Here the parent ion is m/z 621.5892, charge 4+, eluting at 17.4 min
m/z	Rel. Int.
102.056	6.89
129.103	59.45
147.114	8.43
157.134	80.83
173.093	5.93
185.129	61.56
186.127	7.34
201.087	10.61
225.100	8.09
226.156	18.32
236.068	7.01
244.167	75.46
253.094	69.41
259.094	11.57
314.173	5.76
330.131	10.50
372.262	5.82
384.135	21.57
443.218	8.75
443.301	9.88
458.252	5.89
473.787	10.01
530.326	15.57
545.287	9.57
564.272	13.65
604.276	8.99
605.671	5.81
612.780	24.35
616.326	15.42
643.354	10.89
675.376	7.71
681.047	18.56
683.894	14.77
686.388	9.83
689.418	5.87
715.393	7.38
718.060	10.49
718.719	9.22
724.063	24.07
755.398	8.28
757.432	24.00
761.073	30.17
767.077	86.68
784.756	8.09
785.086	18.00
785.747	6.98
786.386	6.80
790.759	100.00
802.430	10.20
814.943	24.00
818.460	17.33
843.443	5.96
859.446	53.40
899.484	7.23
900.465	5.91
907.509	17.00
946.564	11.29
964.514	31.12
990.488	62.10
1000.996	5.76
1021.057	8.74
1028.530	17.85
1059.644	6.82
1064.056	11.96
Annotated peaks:
| m/z | ion |
|---|---|
| 102.056 | imm(E) |
| 129.103 | y1-H2O |
| 147.114 | y1 |
| 157.134 | a2 |
| 173.093 | internal AE-CO |
| 185.129 | b2 |
| 201.087 | internal AE |
| 226.156 | y2-H2O |
| 244.167 | y2 |
| 259.094 | internal EE |
| 314.173 | b3 |
| 330.131 | internal AEE |
| 372.262 | y3 |
| 443.218 | b4 |
| 443.301 | y4 |
| 643.354 | y18³⁺ |
| 681.047 | y19³⁺ |
| 683.894 | y13²⁺ |
| 686.388 | y6 |
| 724.063 | y20³⁺ |
| 757.432 | y14²⁺ |
| 767.077 | y21³⁺ |
| 790.759 | y22³⁺ |
| 814.943 | y15²⁺ |
| 899.484 | b17²⁺ |
| 907.509 | y17²⁺ |
Hits: {"LAEELNGKDFGGRPLTVNEAKPK": "99%"}
Mods: none | Calculated monoisotopic mass: 2482.3180 Da | Precursor mass error: +3.9 ppm | Matched intensity: 55% | From protein: RNA recognition motif. (A.k.a. RRM, RBD, or RNP domain) (DEACI_0018, A0A8S0XA02) | Taxon: Acididesulfobacillus acetoxydans | Stretches of unproven order: G7-K8, G11-V17, N18-E19
Likely interfering peptide: DHMGSVASPWR [z=2] - b2 253.094, b3 384.135, y3 458.252, y4 545.287, y5 616.326, y6 715.393, y7 802.430, y8 859.446, y9 990.488

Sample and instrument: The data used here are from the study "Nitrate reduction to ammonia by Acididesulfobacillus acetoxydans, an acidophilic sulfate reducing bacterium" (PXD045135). The sample under study is from Acididesulfobacillus acetoxydans. Sample conditions: strain: DSM 29876; material: cells; medium: anoxic basal medium with glycerol and yeast extract; time: mid-exponential phase; treatment: nitrate as electron acceptor (20 mM nitrate). Enzyme used for proteolysis: trypsin. MS2 spectra: HCD, acquired on Orbitrap Exploris 480.